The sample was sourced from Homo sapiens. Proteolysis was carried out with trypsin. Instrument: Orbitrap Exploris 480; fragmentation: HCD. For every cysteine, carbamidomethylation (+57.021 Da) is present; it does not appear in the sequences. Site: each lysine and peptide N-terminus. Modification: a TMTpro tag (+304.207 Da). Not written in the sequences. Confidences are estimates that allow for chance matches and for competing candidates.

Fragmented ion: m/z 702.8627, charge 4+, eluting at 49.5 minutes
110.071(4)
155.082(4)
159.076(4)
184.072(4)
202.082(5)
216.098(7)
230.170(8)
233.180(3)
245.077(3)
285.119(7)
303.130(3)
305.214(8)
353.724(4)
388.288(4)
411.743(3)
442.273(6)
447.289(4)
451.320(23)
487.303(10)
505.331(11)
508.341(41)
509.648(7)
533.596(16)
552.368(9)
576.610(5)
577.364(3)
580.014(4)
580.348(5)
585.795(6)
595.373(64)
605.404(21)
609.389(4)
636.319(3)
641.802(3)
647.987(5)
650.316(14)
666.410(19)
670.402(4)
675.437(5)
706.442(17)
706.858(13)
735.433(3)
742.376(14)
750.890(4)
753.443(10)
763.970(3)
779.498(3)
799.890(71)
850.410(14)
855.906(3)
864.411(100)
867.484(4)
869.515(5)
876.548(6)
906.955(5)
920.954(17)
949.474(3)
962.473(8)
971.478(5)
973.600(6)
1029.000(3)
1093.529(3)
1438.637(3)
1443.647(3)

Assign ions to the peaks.
110.07 → imm(H)
159.08 → internal-SA
184.07 → internal-NS-H2O
202.08 → internal-NS
216.10 → internal-TN
245.08 → internal-DE
285.12 → internal-TNS-H2O
303.13 → internal-TNS
305.21 → intact tag
442.27 → b1
451.32 → y1
508.34 → y2
533.60 → b11+++
576.61 → b12+++
577.36 → y3-H2O
585.80 → b7++
595.37 → y3
641.80 → b8-NH3++
647.99 → b14+++
650.32 → b8++
666.41 → y4
706.86 → b9++
735.43 → y5-H2O
742.38 → b10++
753.44 → y5
799.89 → b11++
855.91 → b12-NH3++
864.41 → b12++
867.48 → y6
920.95 → b13++
962.47 → b14-H2O++
971.48 → b14++

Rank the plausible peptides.
1) HAEQERDELADEITNSASGK | almost certain, 99%

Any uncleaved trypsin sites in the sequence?
1 missed: after R6.

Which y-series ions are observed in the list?
y1, y2, y3, y4, y5 and y6.

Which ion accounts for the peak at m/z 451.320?
The ion y1 gives the peak at m/z 451.320; it corresponds to the last residue (K), charge 1+.